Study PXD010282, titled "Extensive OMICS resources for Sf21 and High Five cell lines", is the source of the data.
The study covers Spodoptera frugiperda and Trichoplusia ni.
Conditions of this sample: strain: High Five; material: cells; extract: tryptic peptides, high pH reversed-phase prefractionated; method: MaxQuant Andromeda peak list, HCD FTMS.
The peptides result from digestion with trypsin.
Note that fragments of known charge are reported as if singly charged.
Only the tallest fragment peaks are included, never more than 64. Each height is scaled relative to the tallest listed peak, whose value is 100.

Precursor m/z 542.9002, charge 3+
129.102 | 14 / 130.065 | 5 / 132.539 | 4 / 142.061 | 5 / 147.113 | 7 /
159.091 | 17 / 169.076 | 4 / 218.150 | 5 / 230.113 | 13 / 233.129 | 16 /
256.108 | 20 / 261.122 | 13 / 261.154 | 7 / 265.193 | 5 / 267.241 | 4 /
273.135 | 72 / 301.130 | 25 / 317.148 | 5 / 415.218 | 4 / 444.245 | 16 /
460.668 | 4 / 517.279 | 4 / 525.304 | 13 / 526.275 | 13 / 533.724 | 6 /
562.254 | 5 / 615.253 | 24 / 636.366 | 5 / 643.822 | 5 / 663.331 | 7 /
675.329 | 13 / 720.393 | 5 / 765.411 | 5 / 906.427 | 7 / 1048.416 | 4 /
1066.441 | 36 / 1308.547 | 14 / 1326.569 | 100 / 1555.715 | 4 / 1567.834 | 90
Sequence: NWPYC[+57.0215]DGAHGAHNK
P(correct): 99%
Theoretical neutral mass: 1625.6794 Da
Error: -0.4 ppm
Explained intensity: 61%
Bond coverage: 8 of 13
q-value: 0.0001
Neutral mass: 1625.679 Da
Order not shown by the fragments: N1-W2, P3-Y4, D6-A8, G10-A11
Fragment matches: 129.102 (y1-H2O), 147.113 (y1), 159.091 (imm W), 233.129 (int. PY-CO), 261.122 (int. PY), 261.154 (y2), 273.135 (a2), 301.130 (b2), 526.275 (y5), 533.724 (y10 2+), 615.253 (b11 2+), 663.331 (y6), 906.427 (y9), 1066.441 (y10), 1308.547 (y12-H2O), 1326.569 (y12)